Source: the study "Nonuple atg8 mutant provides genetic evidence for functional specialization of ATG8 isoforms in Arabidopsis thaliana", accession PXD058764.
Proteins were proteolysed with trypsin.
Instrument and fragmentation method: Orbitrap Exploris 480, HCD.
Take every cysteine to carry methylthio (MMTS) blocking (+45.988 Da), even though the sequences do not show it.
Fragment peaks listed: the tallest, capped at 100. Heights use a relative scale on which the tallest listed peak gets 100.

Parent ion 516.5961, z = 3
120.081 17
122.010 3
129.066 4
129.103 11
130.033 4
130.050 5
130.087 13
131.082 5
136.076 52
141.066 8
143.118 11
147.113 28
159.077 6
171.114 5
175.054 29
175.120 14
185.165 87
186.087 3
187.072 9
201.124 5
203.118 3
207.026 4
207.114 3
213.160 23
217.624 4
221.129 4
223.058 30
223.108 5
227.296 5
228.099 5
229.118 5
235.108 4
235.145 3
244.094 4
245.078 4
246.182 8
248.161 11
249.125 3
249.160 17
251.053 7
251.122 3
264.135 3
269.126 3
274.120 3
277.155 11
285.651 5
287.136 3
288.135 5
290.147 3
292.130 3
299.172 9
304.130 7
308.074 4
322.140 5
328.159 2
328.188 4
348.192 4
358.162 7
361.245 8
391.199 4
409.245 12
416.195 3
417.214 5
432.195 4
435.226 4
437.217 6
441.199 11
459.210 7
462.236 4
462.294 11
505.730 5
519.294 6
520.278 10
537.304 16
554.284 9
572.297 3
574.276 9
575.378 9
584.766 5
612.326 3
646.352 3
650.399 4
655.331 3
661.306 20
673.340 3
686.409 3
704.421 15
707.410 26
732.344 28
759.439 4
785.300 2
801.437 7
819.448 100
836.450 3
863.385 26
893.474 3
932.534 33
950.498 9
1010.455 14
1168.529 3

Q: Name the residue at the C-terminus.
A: K = lysine.

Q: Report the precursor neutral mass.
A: From (m/z − 1.00728) × 3 we get 1546.766 Da.

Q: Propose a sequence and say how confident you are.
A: IYASYGGEGIQYVK (confidence 99%)

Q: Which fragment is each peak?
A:
129.103	y1-H2O+
130.087	y1-NH3+
136.076	immonium Y
147.113	y1+
244.094	internal-GGE
246.182	y2+
249.160	a2+
277.155	b2+
299.172	internal-GIQ
304.130	internal-YAS-H2O
322.140	internal-YAS
348.192	b3+
391.199	internal-QYV
409.245	y3+
417.214	b4-H2O+
435.226	b4+
462.236	internal-GIQY
519.294	y4-H2O+
520.278	y4-NH3+
537.304	y4+
707.410	y6+
836.450	y7+
893.474	y8+
950.498	y9+